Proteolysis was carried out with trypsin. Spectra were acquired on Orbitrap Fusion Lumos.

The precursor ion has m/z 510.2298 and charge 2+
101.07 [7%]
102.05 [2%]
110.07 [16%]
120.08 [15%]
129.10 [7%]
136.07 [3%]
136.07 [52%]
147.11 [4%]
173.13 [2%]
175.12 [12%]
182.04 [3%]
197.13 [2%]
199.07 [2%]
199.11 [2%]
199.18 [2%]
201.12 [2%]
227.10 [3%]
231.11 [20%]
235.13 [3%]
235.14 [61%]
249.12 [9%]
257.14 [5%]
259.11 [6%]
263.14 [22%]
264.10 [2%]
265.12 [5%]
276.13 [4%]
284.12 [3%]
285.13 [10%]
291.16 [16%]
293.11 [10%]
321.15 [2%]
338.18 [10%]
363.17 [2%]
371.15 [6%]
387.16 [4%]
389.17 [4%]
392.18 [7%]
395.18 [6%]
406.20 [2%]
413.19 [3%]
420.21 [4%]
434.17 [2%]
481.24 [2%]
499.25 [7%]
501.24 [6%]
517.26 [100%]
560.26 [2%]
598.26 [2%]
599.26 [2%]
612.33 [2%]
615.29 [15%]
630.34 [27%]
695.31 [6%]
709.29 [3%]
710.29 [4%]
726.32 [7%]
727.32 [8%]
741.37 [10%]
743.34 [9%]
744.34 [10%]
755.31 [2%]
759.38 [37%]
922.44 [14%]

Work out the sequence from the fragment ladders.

Precursor m/z 510.2298, charge 2+, neutral mass 1018.445 Da.

Series: y; read from: C-terminus; start: water plus a proton (19.018):
y1 175.12: +156.10 = R
y2 338.18: +163.06 = Y
y3 501.24: +163.06 = Y
y4 615.29: +114.05 = N
y5 743.34: +128.05 = Q
Last y -> MH+ (whole peptide): 276.11 = a gap, perhaps E + F

Partial sequence: [gap 276.11]QNYYR.

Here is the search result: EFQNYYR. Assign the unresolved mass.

- EF: calculated 276.111, observed 276.11
Total: 1018.451 Da calculated, 1018.445 Da from the precursor.

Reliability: confident
Fragment annotation:
101.07: Imm-Q
102.05: a1
120.08: Imm-F
136.07: Imm-Y
175.12: y1
249.12: a2
259.11: b2-H2O
321.15: y2-NH3
338.18: y2
387.16: b3-H2O
501.24: y3
598.26: y4-NH3
615.29: y4
726.32: y5-NH3
743.34: y5